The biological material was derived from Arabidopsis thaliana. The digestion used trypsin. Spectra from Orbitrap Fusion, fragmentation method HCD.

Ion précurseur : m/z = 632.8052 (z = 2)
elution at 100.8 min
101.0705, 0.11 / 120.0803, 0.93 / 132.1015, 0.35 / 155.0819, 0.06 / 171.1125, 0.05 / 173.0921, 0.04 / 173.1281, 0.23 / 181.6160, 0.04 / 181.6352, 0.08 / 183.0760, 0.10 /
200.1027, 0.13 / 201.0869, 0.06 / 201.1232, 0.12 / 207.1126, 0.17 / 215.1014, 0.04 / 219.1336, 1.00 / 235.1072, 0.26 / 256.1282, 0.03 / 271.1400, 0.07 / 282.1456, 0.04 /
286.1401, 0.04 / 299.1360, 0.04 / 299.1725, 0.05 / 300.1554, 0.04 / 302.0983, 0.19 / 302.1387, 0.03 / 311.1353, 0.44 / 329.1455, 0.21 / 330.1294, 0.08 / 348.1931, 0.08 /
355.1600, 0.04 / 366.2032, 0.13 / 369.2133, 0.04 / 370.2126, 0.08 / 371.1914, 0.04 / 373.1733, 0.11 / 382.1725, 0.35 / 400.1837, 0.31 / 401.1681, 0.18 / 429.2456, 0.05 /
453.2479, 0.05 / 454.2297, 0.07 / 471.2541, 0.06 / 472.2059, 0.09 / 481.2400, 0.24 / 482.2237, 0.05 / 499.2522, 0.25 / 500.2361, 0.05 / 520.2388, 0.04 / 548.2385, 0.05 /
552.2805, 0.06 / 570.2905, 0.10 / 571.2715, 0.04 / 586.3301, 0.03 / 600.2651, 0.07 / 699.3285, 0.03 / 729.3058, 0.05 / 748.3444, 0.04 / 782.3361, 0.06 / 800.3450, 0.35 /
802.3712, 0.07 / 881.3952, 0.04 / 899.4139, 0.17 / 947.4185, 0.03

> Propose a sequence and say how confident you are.
EAQAVADDVFSL
Assignment confidence: 99%

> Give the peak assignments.
101.0705 → immonium Q
120.0803 → immonium F
132.1015 → y1
171.1125 → int(AV)
173.0921 → a2
183.0760 → b2-H2O
200.1027 → int(AQ)
201.0869 → b2
201.1232 → y2-H2O
207.1126 → int(FS-CO)
215.1014 → int(DV)
219.1336 → y2
235.1072 → int(FS)
271.1400 → int(AQA)
286.1401 → int(VAD)
299.1725 → int(QAV)
302.0983 → int(ADD)
311.1353 → b3-H2O
329.1455 → b3
330.1294 → int(DDV)
348.1931 → y3-H2O
366.2032 → y3
370.2126 → int(AQAV)
382.1725 → b4-H2O
400.1837 → b4
401.1681 → int(VADD)
471.2541 → a5
481.2400 → b5-H2O
482.2237 → b5-NH3
499.2522 → b5
552.2805 → b6-H2O
570.2905 → b6
748.3444 → y7-H2O
782.3361 → b8-H2O
800.3450 → b8
881.3952 → b9-H2O
899.4139 → b9

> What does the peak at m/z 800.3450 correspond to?
Peak at m/z 800.3450, assigned b8: the first 8 residues (EAQAVADD), charge 1+.

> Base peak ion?
The peak at m/z 219.1336 is assigned to y2, which represents the last 2 residues (SL), charge 1+.